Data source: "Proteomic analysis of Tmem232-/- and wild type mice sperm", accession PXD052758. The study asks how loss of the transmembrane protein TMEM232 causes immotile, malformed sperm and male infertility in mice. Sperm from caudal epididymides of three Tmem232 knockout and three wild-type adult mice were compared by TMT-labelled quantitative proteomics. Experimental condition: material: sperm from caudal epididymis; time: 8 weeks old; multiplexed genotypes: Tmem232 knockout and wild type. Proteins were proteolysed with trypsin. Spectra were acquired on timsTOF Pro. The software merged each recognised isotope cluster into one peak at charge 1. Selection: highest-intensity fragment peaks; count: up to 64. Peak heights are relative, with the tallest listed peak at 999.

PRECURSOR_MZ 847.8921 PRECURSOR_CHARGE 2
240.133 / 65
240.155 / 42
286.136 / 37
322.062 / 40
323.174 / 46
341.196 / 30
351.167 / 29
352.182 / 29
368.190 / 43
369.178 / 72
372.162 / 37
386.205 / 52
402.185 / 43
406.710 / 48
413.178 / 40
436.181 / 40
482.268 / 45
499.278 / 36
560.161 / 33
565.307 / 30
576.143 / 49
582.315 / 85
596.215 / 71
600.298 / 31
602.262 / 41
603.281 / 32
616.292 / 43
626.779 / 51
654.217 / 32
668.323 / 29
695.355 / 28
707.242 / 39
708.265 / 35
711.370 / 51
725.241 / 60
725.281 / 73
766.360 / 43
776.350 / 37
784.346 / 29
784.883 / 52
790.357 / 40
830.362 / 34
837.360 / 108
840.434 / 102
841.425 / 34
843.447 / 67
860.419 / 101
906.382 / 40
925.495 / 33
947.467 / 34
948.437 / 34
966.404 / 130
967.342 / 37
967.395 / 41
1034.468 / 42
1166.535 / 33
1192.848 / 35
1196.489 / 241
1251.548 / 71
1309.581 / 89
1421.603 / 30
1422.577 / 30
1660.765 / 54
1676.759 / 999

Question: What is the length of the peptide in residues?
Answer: Length: 13 residues.

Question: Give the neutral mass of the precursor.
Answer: 1693.770 Da = 2 × (m/z − 1.00728).

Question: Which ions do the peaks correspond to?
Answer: 1196.489 is y9, 966.404 is y7, 837.360 is y6, 1309.581 is y10, 582.315 is b5-H2O, 369.178 is b3-NH3, 596.215 is y4, 240.133 is b2-NH3, 386.205 is b3, 711.370 is b6-H2O, 482.268 is b4-NH3, 368.190 is b3-H2O, 436.181 is y3, 707.242 is y5-NH3, 499.278 is b4, 1421.603 is y11-NH3

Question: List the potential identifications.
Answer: QKELTEELQC[Carbamidomethyl]C[Carbamidomethyl]EK, probability 99%

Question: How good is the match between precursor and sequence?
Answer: The expected m/z is 847.8898, making the error +2.7 ppm.

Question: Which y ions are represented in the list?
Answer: y3, y4, y6, y7, y9 and y10.

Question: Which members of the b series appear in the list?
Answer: b3 and b4.